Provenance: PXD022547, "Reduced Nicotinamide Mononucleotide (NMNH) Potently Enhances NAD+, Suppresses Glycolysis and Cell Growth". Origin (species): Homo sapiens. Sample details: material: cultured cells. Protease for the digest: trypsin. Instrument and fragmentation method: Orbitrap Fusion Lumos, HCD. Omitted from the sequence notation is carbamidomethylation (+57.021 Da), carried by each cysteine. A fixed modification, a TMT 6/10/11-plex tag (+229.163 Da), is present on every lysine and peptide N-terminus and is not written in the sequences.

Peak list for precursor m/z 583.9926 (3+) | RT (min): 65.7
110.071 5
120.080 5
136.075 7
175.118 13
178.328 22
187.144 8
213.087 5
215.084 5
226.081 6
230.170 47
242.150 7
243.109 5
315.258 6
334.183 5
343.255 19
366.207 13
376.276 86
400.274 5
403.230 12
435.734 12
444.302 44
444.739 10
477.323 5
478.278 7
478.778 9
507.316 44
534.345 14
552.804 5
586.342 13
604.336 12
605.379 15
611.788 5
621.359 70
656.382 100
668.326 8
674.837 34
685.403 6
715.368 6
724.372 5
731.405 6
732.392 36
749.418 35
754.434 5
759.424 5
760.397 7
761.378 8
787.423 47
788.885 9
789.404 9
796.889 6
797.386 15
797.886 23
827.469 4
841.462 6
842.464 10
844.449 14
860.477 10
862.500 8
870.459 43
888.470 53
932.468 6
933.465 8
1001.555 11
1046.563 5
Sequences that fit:
1) ITPDMTLQNMK (99%)
Modifications: only the fixed ones
Mass error: -0.6 ppm
Matched intensity: 64%
Cleavages seen: 9 of 10
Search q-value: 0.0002
From protein: E3 SUMO-protein ligase RanBP2 (RANBP2, P49792)
Location: 2386-2396
Order not shown by the fragments: P3-D4
Peaks accounted for: {"656.38": "b4+", "376.28": "y1+", "621.36": "y3+", "888.47": "b6+", "230.17": "cleaved tag", "787.42": "b5+", "444.30": "b2+", "507.32": "y2+", "870.46": "b6-H2O+", "732.39": "y4-NH3+", "749.42": "y4+", "343.26": "b1+", "604.34": "y3-NH3+", "1001.56": "b7+", "860.48": "a6+", "862.50": "y5+", "242.15": "int(LQ)", "315.26": "a1+", "731.41": "y4-H2O+", "759.42": "a5+", "213.09": "int(PD)", "243.11": "int(QN)"}
Further peaks fit a co-eluting peptide: LGGEVSCLVAGTK [z=3] - b2+ 400.27, y2+ 477.32, y3+ 534.35, b4+ 586.34, y4+ 605.38, b5+ 685.40, b7+ 932.47